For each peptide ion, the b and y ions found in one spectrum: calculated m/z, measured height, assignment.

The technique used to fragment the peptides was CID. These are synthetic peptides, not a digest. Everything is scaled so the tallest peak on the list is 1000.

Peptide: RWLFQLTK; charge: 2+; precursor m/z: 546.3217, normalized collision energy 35
844.483/1000 b6|731.399/744 b5
945.531/636 b7|473.269/368 b7²⁺
248.160/308 y2|603.340/252 b4
456.272/190 b3|935.535/183 y7
361.245/164 y3|636.372/110 y5
489.303/78 y4|366.203/75 b5²⁺
343.188/62 b2|749.456/55 y6
422.745/51 b6²⁺|302.174/26 b4²⁺
468.271/10 y7²⁺|245.155/2 y4²⁺

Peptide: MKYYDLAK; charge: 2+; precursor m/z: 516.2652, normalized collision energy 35
772.388/1000 y6|609.324/165 y5
450.745/152 y7²⁺|260.143/126 b2
701.296/118 b5|331.234/116 y3
900.483/90 y7|423.206/78 b3
885.417/52 b7|446.261/24 y4
586.269/12 b4|814.380/12 b6
218.150/11 y2|147.113/4 y1
443.212/2 b7²⁺|407.694/1 b6²⁺
305.166/1 y5²⁺|351.152/1 b5²⁺
386.697/1 y6²⁺

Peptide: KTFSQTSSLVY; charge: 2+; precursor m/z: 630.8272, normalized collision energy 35
540.290/1000 b10²⁺|980.505/325 b9
1079.573/314 b10|490.756/153 b9²⁺
281.150/90 y2|464.250/46 b4
182.081/45 y1|592.309/43 b5
780.389/34 b7|693.357/32 b6
669.345/24 y6|568.298/19 y5
867.421/19 b8|884.436/15 y8
377.218/11 b3|230.150/8 b2
434.214/6 b8²⁺|394.234/6 y3
797.404/5 y7|390.698/4 b7²⁺
1031.504/2 y9

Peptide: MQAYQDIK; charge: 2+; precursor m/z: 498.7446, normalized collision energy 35
737.292/1000 b6|737.383/1000 y6
260.106/384 b2|260.197/384 y2
666.346/140 y5|331.143/87 b3
865.441/75 y7|433.224/59 y7²⁺
850.376/27 b7|375.224/22 y3
147.113/13 y1|622.265/12 b5
503.282/10 y4|369.195/3 y6²⁺

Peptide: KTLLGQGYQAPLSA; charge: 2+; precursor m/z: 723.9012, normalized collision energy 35
1060.579/1000 b10|387.224/411 y4
679.377/400 b13²⁺|635.861/277 b12²⁺
989.541/250 b9|458.261/143 y5
579.319/119 b11²⁺|641.398/117 b6
991.484/104 y10|861.483/91 b8
806.404/77 y8|456.318/65 b4
586.320/51 y6|1270.715/51 b12
1104.568/37 y11|698.420/29 b7
513.340/28 b5|530.793/25 b10²⁺
934.463/17 y9|749.383/14 y7
1217.652/12 y12|343.234/11 b3
290.171/6 y3|230.150/6 b2
495.274/5 b9²⁺|1157.631/2 b11
431.245/1 b8²⁺|1318.700/1 y13

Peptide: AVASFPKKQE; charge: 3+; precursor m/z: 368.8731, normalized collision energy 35
467.753/1000 y8²⁺|171.113/70 b2
517.287/26 y9²⁺|432.235/26 y7²⁺
242.150/3 b3|388.719/3 y6²⁺
629.362/2 y5|315.184/1 y5²⁺
351.203/1 b7²⁺|148.060/1 y1
404.214/1 y3|329.182/1 b4
276.119/1 y2|476.250/1 b5
776.430/1 y6|829.493/1 b8
863.462/1 y7|532.309/1 y4
573.303/1 b6|266.658/1 y4²⁺
415.250/1 b8²⁺

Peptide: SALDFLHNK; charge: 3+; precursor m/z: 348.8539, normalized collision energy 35
443.743/1000 y7²⁺|159.076/97 b2
131.081/92 y2²⁺|479.261/75 y8²⁺
387.187/74 b4|387.201/74 y6²⁺
329.687/48 y5²⁺|398.215/13 y3
658.367/10 y5|261.156/9 y2
272.160/7 b3|511.299/5 y4
534.256/4 b5|199.611/3 y3²⁺
147.113/3 y1|256.153/3 y4²⁺
773.394/2 y6|449.725/2 b8²⁺
392.703/2 b7²⁺|647.340/1 b6
784.399/1 b7

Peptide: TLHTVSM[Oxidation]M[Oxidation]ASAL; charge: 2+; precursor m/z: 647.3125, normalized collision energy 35
581.765/1000 b11²⁺|546.247/402 b10²⁺
1091.486/254 b10|1004.454/234 b9
502.731/187 b9²⁺|742.311/166 y7
552.314/147 b5|508.244/111 y5
933.417/88 b8|786.381/69 b7
203.139/57 y2|453.246/54 b4
1162.523/51 b11|290.171/51 y3
352.198/43 b3|942.427/29 y9
361.208/25 y4|1079.486/24 y10
467.212/20 b8²⁺|655.279/16 y6
841.379/13 y8|540.247/11 y10²⁺
215.139/2 b2|393.694/1 b7²⁺

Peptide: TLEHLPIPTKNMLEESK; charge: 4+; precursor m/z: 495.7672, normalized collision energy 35
589.310/1000 y15³⁺|588.800/710 y10²⁺
392.869/334 y10³⁺|402.734/180 b7²⁺
346.192/111 b6²⁺|804.461/72 b7
462.915/71 y12³⁺|691.377/67 b6
594.325/48 b5|693.869/39 y12²⁺
627.005/32 y16³⁺|234.145/27 y2
215.139/25 b2|481.241/22 b4
540.274/19 y9²⁺|297.666/18 b5²⁺
688.374/18 b12²⁺|565.832/14 b10²⁺
451.261/13 b8²⁺|645.342/11 y11²⁺
605.314/8 y5|363.187/8 y3
546.296/7 y14³⁺|489.750/6 y8²⁺
459.252/6 b12³⁺|430.564/6 y11³⁺
850.398/5 y7|744.916/4 b13²⁺
736.355/3 y6|809.437/3 b14²⁺
750.411/2 y13²⁺|241.124/2 b4²⁺
582.975/2 b15³⁺|344.182/1 b3
377.557/1 b10³⁺|360.518/1 y9³⁺
303.161/1 y5²⁺|1176.593/1 y10
883.461/1 y15²⁺|501.785/1 b9²⁺
978.492/1 y8|500.609/1 y13³⁺
147.113/1 y1